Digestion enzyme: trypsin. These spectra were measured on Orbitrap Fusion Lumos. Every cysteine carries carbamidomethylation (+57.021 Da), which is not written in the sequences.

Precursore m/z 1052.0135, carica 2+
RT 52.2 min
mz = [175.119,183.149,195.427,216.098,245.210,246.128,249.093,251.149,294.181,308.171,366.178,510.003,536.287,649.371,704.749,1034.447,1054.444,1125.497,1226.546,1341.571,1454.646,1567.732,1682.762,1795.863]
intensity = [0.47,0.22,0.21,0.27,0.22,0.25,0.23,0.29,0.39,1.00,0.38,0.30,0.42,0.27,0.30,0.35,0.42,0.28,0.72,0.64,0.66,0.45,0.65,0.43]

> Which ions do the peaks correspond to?
* 175.119 = y1
* 1054.444 = y9
* 1125.497 = y10
* 1226.546 = y11
* 1341.571 = y12
* 1454.646 = y13
* 1567.732 = y14
* 1682.762 = y15
* 1795.863 = y16
* 308.171 = b3
* 536.287 = b5
* 649.371 = b6
* 251.149 = HL internal
* 366.178 = HLD internal

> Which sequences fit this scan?
VAHLDILDTAGQEEFSAMR
Est. probability: 0.99
Alternatives: none found

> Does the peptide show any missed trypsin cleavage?
Zero.

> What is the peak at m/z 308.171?
The m/z 308.171 peak is b3, meaning the first 3 residues (VAH), charge 1+.